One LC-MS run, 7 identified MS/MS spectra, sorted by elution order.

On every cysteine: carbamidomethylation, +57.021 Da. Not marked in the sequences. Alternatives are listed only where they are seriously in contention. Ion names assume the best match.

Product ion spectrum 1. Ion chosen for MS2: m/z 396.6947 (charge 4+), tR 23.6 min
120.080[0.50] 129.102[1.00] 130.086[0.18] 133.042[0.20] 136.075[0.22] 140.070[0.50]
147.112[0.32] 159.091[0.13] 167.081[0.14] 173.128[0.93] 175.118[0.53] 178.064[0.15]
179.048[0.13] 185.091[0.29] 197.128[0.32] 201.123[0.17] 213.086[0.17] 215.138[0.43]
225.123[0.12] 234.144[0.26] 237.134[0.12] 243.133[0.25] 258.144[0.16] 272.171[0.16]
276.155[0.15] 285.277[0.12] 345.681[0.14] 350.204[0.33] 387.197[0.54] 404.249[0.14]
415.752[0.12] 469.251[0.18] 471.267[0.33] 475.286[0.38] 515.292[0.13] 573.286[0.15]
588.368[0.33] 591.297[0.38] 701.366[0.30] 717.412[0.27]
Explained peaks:
y1 +R 175.118
y3 +PD 387.197
y4 +K 515.292
y5 +W 701.366
y7²⁺ +HV 469.251
imm C(cam) 133.042
imm W 159.091
Peptide: VCQVCHVWKPDR - highly likely, 90%
Chemical formula: C68H106N22O18S2
Error: +0.0 ppm
Cleavages seen: 5 of 11
Protein's organism: Saccharomyces cerevisiae

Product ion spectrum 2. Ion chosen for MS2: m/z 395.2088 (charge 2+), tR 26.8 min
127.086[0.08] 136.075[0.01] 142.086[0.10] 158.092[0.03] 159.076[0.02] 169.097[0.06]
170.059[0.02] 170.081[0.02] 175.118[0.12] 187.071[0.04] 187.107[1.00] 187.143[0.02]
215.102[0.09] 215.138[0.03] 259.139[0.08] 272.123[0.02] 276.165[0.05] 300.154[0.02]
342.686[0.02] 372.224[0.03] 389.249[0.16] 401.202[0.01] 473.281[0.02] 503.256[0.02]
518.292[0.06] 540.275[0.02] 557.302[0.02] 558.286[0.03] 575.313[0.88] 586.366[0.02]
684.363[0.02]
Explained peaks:
y1 +R 175.118
y2 +T 276.165
y3 +L 389.249
y4 +E 518.292
y5 +G 575.313
b2 +DV 215.102
b3 +G 272.123
y1-NH3 158.092
y2-NH3 259.139
y3-NH3 372.224
y5-H2O 557.302
y5-NH3 558.286
a2 187.107
internal GE-CO 159.076
internal GE 187.071
internal LT-CO 187.143
internal LT 215.138
internal GEL 300.154
internal GELT 401.202
Peptide: DVGELTR - almost certain, 99%
Chemical formula: C32H56N10O13
Error: +0.3 ppm
Cleavages seen: 5 of 6
Protein's organism: Saccharomyces cerevisiae

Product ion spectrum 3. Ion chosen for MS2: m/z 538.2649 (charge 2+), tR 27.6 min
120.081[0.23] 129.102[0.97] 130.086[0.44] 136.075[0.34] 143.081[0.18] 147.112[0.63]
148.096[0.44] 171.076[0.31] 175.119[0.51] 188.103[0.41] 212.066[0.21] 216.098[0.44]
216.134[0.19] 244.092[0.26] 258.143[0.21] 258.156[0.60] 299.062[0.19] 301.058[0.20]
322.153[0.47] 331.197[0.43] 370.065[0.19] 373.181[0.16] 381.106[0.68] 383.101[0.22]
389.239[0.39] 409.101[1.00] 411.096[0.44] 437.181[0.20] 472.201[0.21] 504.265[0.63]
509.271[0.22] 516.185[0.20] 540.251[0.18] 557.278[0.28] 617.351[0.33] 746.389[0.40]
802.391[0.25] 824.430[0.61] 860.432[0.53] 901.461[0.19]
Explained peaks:
y1 +K 147.112
y3 +LE 389.239
y4 +D 504.265
y5 +I 617.351
y6 +E 746.389
y7 +N 860.432
b2 +NT 216.098
y1-H2O 129.102
y1-NH3 130.086
y2-H2O 258.143
a2 188.103
internal NEID 472.201
Peptide: NTNEIDLEK - almost certain, 99%
Chemical formula: C44H74N12O19
Error: -3.8 ppm
Cleavages seen: 6 of 8
Protein's organism: Saccharomyces cerevisiae

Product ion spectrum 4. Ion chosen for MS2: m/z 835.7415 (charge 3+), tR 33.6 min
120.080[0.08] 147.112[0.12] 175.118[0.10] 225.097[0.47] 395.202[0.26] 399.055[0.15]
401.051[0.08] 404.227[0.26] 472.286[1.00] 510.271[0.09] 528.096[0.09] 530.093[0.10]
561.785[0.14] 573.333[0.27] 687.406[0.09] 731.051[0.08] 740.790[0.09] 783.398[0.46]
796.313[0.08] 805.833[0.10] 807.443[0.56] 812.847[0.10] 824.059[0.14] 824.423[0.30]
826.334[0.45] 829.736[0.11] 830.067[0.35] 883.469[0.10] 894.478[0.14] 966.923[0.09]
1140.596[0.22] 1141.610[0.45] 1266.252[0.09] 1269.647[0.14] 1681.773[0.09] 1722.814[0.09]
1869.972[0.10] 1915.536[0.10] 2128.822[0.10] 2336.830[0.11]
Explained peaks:
y1 +R 175.118
y4 +PVT 472.286
y5 +T 573.333
y7 +PH 807.443
y7²⁺ 404.227
y8 +S 894.478
y10²⁺ +NN 561.785
y16 1722.814
b2 +HS 225.097
b4 +GI 395.202
b8 783.398
parent-H2O³⁺ 829.736
parent-NH3³⁺ 830.067
Peptide: HSGISSTLVSANNDNNSPHTPVTR - highly likely, 90%
Chemical formula: C102H165N35O39
Error: +0.9 ppm
Cleavages seen: 9 of 23
Protein's organism: Saccharomyces cerevisiae

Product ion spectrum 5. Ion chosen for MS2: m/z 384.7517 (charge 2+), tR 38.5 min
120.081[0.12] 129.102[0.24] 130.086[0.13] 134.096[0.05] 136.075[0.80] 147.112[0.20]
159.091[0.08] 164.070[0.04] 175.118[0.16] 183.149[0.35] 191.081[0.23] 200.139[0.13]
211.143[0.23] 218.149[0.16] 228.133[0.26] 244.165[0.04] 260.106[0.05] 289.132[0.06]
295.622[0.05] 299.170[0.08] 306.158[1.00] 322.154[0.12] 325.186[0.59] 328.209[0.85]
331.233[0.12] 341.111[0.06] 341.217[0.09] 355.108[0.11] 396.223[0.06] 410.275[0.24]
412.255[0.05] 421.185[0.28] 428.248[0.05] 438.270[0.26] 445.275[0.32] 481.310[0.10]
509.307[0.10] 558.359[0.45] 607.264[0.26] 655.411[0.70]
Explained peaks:
y1 +K 147.112
y2 +A 218.149
y3 +I 331.233
y4 +N 445.275
y5 +L 558.359
y6 +P 655.411
y6²⁺ 328.209
b2 +IP 211.143
b4 +LN 438.270
y1-H2O 129.102
y1-NH3 130.086
y2-H2O 200.139
y4-NH3 428.248
a2 183.149
a4 410.275
internal LN 228.133
internal NIA 299.170
internal PLN 325.186
internal LNI 341.217
internal LNIA 412.255
internal PLNIA 509.307
Peptide: IPLNIAK - almost certain, 99%
Chemical formula: C36H65N9O9
Error: -2.2 ppm
Cleavages seen: 6 of 6
Protein's organism: Saccharomyces cerevisiae

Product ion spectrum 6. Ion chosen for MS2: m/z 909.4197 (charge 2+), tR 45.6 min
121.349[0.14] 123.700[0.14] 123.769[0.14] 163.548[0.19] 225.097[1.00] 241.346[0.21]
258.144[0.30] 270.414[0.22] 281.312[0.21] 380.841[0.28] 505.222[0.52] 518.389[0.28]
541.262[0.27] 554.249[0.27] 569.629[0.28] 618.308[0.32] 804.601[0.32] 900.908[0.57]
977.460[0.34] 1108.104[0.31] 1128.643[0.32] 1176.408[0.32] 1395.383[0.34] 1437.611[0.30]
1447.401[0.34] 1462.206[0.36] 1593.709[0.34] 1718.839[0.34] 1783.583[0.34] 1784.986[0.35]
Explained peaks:
y4 505.222
y5 +I 618.308
y8 +PFD 977.460
y14 1593.709
b2 +HS 225.097
y2-H2O 258.144
parent-NH3²⁺ 900.908
Peptide: HSSSLQSNPFDINDEK - highly likely, 90%
Chemical formula: C76H116N22O30
Error: +1.1 ppm
Cleavages seen: 4 of 15
Protein's organism: Saccharomyces cerevisiae

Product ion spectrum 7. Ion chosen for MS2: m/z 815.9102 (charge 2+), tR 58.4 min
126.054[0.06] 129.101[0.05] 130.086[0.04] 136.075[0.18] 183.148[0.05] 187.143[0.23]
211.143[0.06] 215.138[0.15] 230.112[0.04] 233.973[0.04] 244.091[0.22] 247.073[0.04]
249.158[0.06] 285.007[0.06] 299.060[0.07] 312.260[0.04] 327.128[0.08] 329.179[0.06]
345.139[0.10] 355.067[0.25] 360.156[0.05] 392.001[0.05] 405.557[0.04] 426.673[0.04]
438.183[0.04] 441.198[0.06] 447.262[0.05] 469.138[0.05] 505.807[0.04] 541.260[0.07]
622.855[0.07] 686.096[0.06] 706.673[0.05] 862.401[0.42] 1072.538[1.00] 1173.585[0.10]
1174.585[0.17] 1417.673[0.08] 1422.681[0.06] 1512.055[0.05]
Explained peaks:
y7 862.401
y9 +PL 1072.538
y10 +T 1173.585
b2 +TL 215.138
b3 +N 329.179
b4-NH3 441.198
b5-H2O 541.260
a2 187.143
internal PL-CO 183.148
internal PL 211.143
internal NE 244.091
internal NET-H2O 327.128
internal NET 345.139
Peptide: TLNETPLPLCTESR - highly likely, 90%
Chemical formula: C68H115N19O25S
Error: +1.6 ppm
Cleavages seen: 5 of 13
Protein's organism: Saccharomyces cerevisiae

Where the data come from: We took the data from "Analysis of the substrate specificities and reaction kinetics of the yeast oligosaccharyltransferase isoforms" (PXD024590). The sample was prepared from Saccharomyces cerevisiae. Conditions of this sample: strain: BY4742 derivative; material: purified oligosaccharyltransferase complex; genotype: OST3 complex only (ost6 deletion, OST3 overexpression, OST4-1D4 tag); extract: tryptic peptides, EndoH deglycosylated. The digesting enzyme was trypsin. MS2 spectra: HCD, acquired on Q Exactive.